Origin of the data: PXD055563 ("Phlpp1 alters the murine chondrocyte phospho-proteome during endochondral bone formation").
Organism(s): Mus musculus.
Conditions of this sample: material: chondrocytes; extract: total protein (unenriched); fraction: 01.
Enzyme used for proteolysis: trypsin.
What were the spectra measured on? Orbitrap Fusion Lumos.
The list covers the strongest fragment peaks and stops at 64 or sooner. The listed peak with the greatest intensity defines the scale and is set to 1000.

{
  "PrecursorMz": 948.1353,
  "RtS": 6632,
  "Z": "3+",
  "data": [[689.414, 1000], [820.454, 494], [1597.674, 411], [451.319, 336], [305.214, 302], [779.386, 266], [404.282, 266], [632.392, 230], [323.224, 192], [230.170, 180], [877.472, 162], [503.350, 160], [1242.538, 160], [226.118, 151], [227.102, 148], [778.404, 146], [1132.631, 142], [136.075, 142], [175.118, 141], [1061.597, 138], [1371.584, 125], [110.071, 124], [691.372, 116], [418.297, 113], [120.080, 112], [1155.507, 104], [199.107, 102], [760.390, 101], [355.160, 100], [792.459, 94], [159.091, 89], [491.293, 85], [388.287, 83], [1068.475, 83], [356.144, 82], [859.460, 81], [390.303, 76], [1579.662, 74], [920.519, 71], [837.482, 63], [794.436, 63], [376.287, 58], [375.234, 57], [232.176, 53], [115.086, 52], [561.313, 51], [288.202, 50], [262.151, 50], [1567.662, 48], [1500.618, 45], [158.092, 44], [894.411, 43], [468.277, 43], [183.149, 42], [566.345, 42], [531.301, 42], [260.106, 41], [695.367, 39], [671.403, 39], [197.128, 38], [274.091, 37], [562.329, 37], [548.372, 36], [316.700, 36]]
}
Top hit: (tmtpro)-VVEGMQLALPEESSSSDSMWLSR (0.99)
Chemical formula: C115[13C]7H197N29[15N]2O42S2 | Calculated monoisotopic mass: 2841.3849 Da | Precursor error: -0.3 ppm | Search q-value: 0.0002 | Source protein: Cohesin subunit SA-2 (Stag2, O35638) | Taxon: Mus musculus | Precursor neutral mass: 2841.384 Da | Order not shown by the fragments: Q6-L7, S18-M19
Annotated peaks: 158.092 y1-NH3+; 159.091 W immonium; 175.118 y1+; 199.107 int(PE-CO); 227.102 int(PE); 260.106 int(MQ); 262.151 y2+; 305.214 whole tag; 356.144 int(PEE); 375.234 y3+; 376.287 a1+; 404.282 b1+; 503.350 b2+; 561.313 y4+; 632.392 b3+; 671.403 b4-H2O+; 689.414 b4+; 779.386 y6+; 792.459 a5+; 820.454 b5+; 894.411 y7+; 1061.597 b7+; 1068.475 y9+; 1132.631 b8+; 1155.507 y10+; 1242.538 y11+; 1371.584 y12+; 1500.618 y13+; 1579.662 y14-H2O+; 1597.674 y14+